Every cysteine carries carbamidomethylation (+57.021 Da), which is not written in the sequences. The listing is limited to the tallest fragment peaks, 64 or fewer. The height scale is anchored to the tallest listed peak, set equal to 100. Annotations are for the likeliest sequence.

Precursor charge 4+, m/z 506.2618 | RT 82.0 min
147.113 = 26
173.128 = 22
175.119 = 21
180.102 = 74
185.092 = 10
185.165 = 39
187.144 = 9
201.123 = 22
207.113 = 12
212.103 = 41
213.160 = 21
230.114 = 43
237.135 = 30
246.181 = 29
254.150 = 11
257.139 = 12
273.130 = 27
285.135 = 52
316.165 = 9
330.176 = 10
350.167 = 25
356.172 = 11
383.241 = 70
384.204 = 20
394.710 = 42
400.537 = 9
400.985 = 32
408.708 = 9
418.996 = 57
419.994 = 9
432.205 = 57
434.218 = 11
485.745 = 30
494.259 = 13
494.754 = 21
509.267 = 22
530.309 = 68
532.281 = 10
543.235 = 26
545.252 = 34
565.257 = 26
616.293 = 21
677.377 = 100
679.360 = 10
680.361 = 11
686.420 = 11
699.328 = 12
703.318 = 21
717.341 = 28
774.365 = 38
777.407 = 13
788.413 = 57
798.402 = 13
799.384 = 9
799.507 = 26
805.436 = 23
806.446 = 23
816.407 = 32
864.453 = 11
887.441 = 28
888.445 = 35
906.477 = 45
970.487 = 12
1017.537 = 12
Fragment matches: y1 147.113 | int TV-CO 173.128 | int TV 201.123 | int TQ-H2O 212.103 | int TQ 230.114 | int HV 237.135 | y2 246.181 | int FH-CO 257.139 | b4 2+ 273.130 | int FH 285.135 | b6-H2O 2+ 350.167 | int FHA 356.172 | y3 383.241 | int FHV 384.204 | y6-NH3 2+ 394.710 | b7 2+ 408.708 | int FFH 432.205 | b9-H2O 2+ 485.745 | b9 2+ 494.754 | y8-NH3 2+ 509.267 | y4 530.309 | b4 545.252 | b5 616.293 | y5 677.377 | b6-H2O 699.328 | b6 717.341 | y6-NH3 788.413 | b7-H2O 798.402 | y6 805.436 | y6 iso1 806.446 | b7 816.407 | b8 887.441 | y7 906.477 | b9-H2O 970.487
Interpretation: IM[Oxidation]FHATVATQTQFFHVK 99%
Modifications: oxidation on M2
Theoretical neutral mass: 2021.0193 Da
Error: -0.6 ppm
Intensity explained: 65%
Bonds covered: 13 of 16
Taxon: Homo sapiens
Order not fixed by the main ion series: I1-H4

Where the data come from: The sample material stems from Homo sapiens. The peptides result from digestion with trypsin. The data were collected using HCD fragmentation.